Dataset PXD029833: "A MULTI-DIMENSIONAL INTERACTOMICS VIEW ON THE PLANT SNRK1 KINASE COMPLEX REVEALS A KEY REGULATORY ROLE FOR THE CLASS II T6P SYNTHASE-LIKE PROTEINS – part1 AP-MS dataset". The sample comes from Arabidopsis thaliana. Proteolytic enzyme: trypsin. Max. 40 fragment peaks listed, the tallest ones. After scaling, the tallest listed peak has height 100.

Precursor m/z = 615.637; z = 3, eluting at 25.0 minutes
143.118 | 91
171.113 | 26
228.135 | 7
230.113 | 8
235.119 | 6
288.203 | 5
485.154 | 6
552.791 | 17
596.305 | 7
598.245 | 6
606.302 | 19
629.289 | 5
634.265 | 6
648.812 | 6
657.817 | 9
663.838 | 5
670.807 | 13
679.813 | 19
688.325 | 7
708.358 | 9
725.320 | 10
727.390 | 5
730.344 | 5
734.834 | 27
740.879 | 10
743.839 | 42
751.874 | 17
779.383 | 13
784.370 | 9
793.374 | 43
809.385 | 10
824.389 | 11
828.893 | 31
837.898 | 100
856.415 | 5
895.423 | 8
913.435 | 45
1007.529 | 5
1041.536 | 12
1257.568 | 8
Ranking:
1) GLGDSSSSLKPSSSHTQVA (0.90)
Modified residues: none
Theoretical neutral mass: 1843.8912 Da
Share of listed intensity explained: 52%
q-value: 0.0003
Neutral mass: 1843.889 Da
Cleavage: one end was not made by the enzyme
Order taken from the database: G1-L2, S6-L9, P11-Q17, V18-A19
Peak identities: 143.118: a2 | 171.113: b2 | 228.135: b3 | 230.113: internal TQ | 708.358: y14²⁺ | 751.874: y15²⁺ | 809.385: y16²⁺ | 828.893: b17²⁺ | 837.898: y17²⁺ | 895.423: y9-H2O | 913.435: y9 | 1041.536: y10